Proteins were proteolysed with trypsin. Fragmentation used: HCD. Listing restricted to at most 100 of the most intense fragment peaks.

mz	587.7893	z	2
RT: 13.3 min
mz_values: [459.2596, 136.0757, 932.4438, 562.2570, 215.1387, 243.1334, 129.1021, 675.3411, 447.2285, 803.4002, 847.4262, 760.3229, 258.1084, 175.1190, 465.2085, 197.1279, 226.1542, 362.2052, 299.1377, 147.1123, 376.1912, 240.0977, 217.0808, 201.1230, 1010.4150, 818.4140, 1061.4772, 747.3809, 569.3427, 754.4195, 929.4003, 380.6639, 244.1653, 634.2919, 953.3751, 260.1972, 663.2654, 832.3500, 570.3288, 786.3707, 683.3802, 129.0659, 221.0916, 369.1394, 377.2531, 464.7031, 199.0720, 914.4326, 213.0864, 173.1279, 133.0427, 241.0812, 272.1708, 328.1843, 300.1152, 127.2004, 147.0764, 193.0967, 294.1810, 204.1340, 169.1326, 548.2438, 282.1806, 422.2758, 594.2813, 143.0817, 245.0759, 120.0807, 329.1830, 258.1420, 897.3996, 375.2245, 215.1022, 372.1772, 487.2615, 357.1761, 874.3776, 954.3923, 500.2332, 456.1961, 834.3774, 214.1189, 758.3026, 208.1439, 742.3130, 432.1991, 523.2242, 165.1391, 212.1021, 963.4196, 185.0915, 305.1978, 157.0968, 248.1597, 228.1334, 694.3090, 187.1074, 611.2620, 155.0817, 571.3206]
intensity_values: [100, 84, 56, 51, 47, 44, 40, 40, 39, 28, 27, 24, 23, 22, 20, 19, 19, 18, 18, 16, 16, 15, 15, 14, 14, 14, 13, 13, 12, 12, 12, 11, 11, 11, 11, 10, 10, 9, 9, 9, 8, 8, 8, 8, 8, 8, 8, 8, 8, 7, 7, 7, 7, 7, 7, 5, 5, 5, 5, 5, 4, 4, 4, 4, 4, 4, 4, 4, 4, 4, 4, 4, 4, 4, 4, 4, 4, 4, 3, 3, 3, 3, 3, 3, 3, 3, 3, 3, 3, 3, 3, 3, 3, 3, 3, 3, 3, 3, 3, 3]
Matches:
1. LEEQLDASNR, probability 0.99
Modified residues: none
Formula: C47H79N15O20
Error: +1.2 ppm
Share of listed intensity explained: 31%
Cleavages seen: 8 of 9
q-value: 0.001
Observed mass: 1173.564 Da
Peak annotations: 932.4438 y8, 562.2570 y5, 215.1387 a2, 243.1334 b2, 675.3411 y6, 447.2285 y4, 803.4002 y7, 175.1190 y1, 376.1912 y3, 1061.4772 y9, 786.3707 y7-17, 914.4326 y8-18, 372.1772 b3, 357.1761 int(QLD), 500.2332 b4